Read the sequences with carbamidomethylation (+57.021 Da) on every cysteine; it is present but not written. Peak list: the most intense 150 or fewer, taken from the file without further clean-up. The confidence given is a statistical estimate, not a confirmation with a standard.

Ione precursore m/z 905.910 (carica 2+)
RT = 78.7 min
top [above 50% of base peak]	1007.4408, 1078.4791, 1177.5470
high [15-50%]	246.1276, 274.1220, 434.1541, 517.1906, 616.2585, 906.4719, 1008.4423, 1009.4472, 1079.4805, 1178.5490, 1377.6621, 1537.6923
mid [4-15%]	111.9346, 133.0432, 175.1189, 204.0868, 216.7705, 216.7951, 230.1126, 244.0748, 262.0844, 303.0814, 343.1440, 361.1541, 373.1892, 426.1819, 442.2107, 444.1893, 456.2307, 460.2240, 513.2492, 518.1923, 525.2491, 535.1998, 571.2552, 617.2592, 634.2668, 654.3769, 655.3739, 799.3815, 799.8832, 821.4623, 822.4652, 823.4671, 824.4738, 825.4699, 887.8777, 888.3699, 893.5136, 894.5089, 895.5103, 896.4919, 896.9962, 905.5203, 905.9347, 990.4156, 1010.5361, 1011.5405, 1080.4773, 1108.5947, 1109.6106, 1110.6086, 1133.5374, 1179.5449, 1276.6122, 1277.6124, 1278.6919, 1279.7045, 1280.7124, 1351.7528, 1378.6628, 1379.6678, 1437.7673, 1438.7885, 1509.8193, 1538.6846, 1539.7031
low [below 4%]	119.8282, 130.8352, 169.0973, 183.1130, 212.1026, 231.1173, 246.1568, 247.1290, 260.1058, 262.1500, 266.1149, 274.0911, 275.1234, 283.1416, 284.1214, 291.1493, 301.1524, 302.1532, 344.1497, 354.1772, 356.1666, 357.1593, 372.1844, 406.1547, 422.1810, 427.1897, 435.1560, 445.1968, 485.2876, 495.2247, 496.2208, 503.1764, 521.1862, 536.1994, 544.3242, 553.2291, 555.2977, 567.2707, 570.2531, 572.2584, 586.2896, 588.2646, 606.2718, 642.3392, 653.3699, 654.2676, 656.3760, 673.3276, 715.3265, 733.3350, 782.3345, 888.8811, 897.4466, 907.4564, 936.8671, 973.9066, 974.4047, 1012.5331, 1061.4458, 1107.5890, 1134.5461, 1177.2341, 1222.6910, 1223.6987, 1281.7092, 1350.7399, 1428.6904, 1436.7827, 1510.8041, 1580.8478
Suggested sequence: CICTVVAPQQTMCSR
Confidence: 99%
Modifications: only the fixed ones; Chemical formula: C71H123N23O24S4; Theoretical neutral mass: 1809.7994 Da; From protein: Noelin (OLFM1, Q99784); Residues: 73-87; Species: Homo sapiens; Precursor neutral mass: 1809.805 Da; Order taken from the database: C1-I2, P8-Q9
Annotation: 133.0432 a1; 169.0973 internal AP; 175.1189 y1; 212.1026 internal QT-H2O; 230.1126 internal QT; 244.0748 internal CT-H2O; 246.1276 a2; 247.1290 a2 isotope; 262.0844 internal CT; 262.1500 y2; 274.1220 b2; 275.1234 b2 isotope; 343.1440 internal CTV-H2O; 344.1497 internal CTV-H2O isotope; 354.1772 internal PQQ; 361.1541 internal CTV; 406.1547 a3; 422.1810 y3; 434.1541 b3; 435.1560 b3 isotope; 460.2240 internal CTVV; 495.2247 y8-H2O++; 517.1906 b4-H2O; 518.1923 b4-H2O isotope; 521.1862 internal QTMC; 535.1998 b4; 536.1994 b4 isotope; 553.2291 y4; 606.2718 a5; 616.2585 b5-H2O; 617.2592 b5-H2O isotope; 634.2668 b5; 654.2676 y5; 715.3265 b6-H2O; 733.3350 b6; 782.3345 y6; 990.4156 y8-NH3; 1007.4408 y8; 1008.4423 y8 isotope; 1009.4472 y8 2nd isotope; 1061.4458 y9-NH3; 1078.4791 y9; 1079.4805 y9 isotope; 1080.4773 y9 2nd isotope; 1177.5470 y10; 1178.5490 y10 isotope; 1179.5449 y10 2nd isotope; 1276.6122 y11; 1277.6124 y11 isotope; 1377.6621 y12; 1378.6628 y12 isotope; 1379.6678 y12 2nd isotope; 1537.6923 y13; 1538.6846 y13 isotope

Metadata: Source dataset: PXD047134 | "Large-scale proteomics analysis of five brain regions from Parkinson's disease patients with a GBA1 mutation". Organism: Homo sapiens. Sample conditions: material: brain tissue; clinical group: idiopathic Parkinson's disease. Enzyme: trypsin. The fragmentation method was HCD, and the measurements were made on Q Exactive HF.